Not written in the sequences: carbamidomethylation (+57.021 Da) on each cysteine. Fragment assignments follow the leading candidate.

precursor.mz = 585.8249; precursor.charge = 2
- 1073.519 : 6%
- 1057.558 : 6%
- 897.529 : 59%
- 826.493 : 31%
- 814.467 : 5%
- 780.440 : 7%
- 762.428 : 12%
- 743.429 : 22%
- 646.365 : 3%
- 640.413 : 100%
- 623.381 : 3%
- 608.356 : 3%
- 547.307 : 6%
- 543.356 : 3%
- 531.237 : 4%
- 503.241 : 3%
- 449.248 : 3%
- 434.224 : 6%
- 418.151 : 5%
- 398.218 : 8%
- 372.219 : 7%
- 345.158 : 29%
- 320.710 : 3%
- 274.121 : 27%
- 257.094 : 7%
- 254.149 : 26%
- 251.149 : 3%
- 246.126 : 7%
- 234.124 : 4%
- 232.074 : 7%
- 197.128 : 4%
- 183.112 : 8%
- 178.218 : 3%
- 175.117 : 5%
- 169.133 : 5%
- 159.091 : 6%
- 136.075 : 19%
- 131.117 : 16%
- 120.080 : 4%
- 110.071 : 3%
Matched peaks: 159.091 = Imm-W, 175.117 = y(1), 232.074 = int CA, 246.126 = a(2), 274.121 = b(2), 320.710 = y(6)(2+), 345.158 = b(3), 418.151 = int CAW, 503.241 = a(4), 531.237 = b(4), 543.356 = y(5), 623.381 = y(6)-NH3, 640.413 = y(6), 826.493 = y(7), 897.529 = y(8), 1057.558 = y(9)
Candidate: LCAWPALLAR, almost certain
Modifications: only the fixed ones | Molecular formula: C54H87N15O12S | Monoisotopic mass: 1169.6379 Da | Matched intensity: 61% | Backbone bonds with an ion: 6 of 9 | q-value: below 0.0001 | Protein: Proline dehydrogenase 1, mitochondrial (PRODH, O43272) | Position in protein: 79-88 | Order taken from the database: A6-A9
Apparently also in the isolation window: IHFPLATYAPVISAEK [z=3] - 251.149 = b(2), 398.218 = b(3), 434.224 = y(4), 547.307 = y(5), 608.356 = b(5), 743.429 = y(7), 780.440 = b(7), 814.467 = y(8)

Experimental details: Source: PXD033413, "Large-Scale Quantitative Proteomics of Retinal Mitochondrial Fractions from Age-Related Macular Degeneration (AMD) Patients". Sample from Homo sapiens. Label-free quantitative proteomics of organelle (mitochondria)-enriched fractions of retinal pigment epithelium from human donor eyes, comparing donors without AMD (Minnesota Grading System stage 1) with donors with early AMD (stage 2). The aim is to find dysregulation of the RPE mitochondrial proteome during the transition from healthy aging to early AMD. Experimental condition: material: retinal pigment epithelium, organelle-enriched fraction; clinical group: early AMD (Minnesota Grading System stage 2). Proteolysis: trypsin. These spectra were measured on Orbitrap Fusion Lumos.